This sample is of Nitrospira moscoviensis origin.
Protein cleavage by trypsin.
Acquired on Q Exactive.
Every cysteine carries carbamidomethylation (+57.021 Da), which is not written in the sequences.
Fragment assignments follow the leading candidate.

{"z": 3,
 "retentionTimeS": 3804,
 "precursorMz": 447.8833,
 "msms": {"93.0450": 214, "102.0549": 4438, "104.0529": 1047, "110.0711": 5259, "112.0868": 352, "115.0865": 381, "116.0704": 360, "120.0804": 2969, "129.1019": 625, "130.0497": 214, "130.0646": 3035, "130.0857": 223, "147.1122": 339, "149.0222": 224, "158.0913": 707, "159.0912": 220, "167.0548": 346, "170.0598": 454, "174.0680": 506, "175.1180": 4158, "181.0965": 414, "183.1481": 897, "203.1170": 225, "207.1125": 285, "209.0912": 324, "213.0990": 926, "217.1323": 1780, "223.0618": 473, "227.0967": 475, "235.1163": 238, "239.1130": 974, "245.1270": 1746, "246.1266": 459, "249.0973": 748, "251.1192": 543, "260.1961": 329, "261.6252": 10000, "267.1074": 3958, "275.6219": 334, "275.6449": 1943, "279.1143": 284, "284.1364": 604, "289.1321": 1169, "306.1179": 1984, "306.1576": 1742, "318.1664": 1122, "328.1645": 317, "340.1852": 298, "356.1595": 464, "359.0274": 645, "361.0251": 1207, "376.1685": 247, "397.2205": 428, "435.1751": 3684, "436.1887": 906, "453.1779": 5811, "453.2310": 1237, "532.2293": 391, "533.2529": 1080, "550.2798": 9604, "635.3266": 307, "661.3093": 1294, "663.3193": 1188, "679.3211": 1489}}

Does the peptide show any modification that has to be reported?
No modifications to list.

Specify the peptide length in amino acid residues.
10 amino acid residues.

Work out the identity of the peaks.
175.1180 = y1 | 306.1576 = y2 | 453.2310 = y3 | 550.2798 = y4 | 275.6449 = y4^2+ | 679.3211 = y5 | 267.1074 = b2 | 227.0967 = b3^2+ | 275.6219 = b4^2+ | 663.3193 = b5 | 158.0913 = y1-17 | 289.1321 = y2-17 | 533.2529 = y4-17 | 661.3093 = y5-18 | 249.0973 = b2-18 | 435.1751 = b3-18 | 532.2293 = b4-18 | 239.1130 = a2 | 635.3266 = a5 | 217.1323 = internal-PF-28 | 245.1270 = internal-PF | 251.1192 = internal-FM-28 | 279.1143 = internal-FM | 284.1364 = internal-WP | 340.1852 = internal-PIE | 376.1685 = internal-PFM | 397.2205 = internal-WPI | 102.0549 = imm E | 104.0529 = imm M | 110.0711 = imm H | 112.0868 = imm R-17 | 120.0804 = imm F | 159.0912 = imm W

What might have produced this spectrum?
* HEWPIEPFMR (very high)